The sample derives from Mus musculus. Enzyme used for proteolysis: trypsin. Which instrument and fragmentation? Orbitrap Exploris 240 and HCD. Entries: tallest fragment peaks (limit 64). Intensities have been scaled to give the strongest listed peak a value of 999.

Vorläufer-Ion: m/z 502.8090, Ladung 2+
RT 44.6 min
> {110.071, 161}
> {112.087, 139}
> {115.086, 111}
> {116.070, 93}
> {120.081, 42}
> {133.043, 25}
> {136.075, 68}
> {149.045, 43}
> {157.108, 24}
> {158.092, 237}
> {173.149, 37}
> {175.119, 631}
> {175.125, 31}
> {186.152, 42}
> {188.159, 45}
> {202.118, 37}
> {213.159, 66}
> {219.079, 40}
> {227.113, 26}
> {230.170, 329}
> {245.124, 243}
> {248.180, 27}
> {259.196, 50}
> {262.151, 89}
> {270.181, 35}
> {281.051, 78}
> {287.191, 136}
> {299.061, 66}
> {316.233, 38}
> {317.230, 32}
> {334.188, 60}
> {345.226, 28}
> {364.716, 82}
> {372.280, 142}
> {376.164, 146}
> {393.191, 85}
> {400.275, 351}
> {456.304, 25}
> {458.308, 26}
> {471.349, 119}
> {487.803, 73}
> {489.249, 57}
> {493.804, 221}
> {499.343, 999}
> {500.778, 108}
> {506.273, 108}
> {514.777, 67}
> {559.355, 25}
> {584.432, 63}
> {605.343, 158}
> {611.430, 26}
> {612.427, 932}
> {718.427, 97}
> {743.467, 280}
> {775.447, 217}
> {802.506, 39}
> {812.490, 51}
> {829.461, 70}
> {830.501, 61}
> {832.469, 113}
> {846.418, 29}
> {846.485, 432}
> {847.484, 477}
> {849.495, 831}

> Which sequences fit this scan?
[TMT6plex]-GLVLMSR
Certainty: 99%
Other contenders: none close

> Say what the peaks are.
* 175.119 = y1 +R
* 262.151 = y2 +S
* 393.191 = y3 +M
* 506.273 = y4 +L
* 605.343 = y5 +V
* 718.427 = y6 +L
* 287.191 = b1 +[TMT6plex]-G
* 400.275 = b2 +L
* 499.343 = b3 +V
* 612.427 = b4 +L
* 743.467 = b5 +M
* 830.501 = b6 +S
* 157.108 = y1-H2O
* 158.092 = y1-NH3
* 245.124 = y2-NH3
* 376.164 = y3-NH3
* 489.249 = y4-NH3
* 812.490 = b6-H2O
* 259.196 = a1
* 372.280 = a2
* 471.349 = a3
* 584.432 = a4
* 802.506 = a6
* 493.804 = parent-H2O 2+
* 213.159 = LV internal
* 219.079 = MS internal
* 112.087 = imm(R-NH3)
* 230.170 = whole tag

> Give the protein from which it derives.
Calnexin (Canx, P35564), residues 120 to 126.

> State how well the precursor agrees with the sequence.
theoretical_mz=502.8098; error=-1.7 ppm.

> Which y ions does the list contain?
y1, y2, y3, y4, y5 and y6.

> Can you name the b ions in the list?
b1, b2, b3, b4, b5 and b6.